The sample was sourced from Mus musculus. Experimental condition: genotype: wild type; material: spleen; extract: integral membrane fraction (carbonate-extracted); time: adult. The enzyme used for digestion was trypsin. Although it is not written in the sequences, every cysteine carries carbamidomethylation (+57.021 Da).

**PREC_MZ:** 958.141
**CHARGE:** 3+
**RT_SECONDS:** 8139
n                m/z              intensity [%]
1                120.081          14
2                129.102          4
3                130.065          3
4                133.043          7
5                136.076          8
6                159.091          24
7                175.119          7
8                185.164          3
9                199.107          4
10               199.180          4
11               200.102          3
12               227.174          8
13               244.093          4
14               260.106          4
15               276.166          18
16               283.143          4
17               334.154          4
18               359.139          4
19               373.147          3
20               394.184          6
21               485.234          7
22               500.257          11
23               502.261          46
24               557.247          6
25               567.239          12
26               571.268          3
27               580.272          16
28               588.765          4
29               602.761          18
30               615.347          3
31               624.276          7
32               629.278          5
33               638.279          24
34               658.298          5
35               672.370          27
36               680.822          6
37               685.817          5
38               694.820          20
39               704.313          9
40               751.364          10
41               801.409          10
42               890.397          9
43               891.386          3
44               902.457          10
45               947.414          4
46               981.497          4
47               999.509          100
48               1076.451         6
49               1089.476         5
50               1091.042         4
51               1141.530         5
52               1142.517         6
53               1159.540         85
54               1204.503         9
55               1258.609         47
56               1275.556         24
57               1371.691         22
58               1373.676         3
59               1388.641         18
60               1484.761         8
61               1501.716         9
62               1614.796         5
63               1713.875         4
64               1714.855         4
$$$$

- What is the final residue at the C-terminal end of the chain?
  The residue is arginine (R).

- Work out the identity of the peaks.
  175.12 y1+ +R; 276.17 y2+ +T; 502.26 y4+ +PE; 615.35 y5+ +L; 672.37 y6+ +G; 801.41 y7+ +E; 902.46 y8+ +T; 999.51 y9+ +P; 500.26 y9++; 1159.54 y10+ +C; 580.27 y10++; 1258.61 y11+ +V; 1371.69 y12+ +L; 1484.76 y13+ +L; 394.18 b4+; 557.25 b5+ +Y; 704.31 b6+ +F; 890.40 b7+ +W; 947.41 b8+ +G; 1076.45 b9+ +E; 567.24 b10++ +G; 1204.50 b11+ +A; 602.76 b11++; 1275.56 b12+ +A; 638.28 b12++; 1388.64 b13+ +L; 694.82 b13++; 1501.72 b14+ +L; 751.36 b14++; 1614.80 b15+ +L; 1713.88 b16+ +V; 485.23 y4-NH3+; 981.50 y9-H2O+; 1141.53 y10-H2O+; 1142.52 y10-NH3+; 571.27 y10-H2O++; 629.28 b12-H2O++; 685.82 b13-H2O++; 199.11 int. PT; 199.18 int. LL-CO; 200.10 int. AQ; 227.17 int. LL; 244.09 int. GEG; 260.11 int. VC; 334.15 int. FW; 359.14 int. CPT; 120.08 immonium F; 133.04 immonium C(cam); 136.08 immonium Y; 159.09 immonium W

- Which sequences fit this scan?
  GHAQYFWGEGAALLLVCPTEGLPETR
Conf.: almost certain, 99%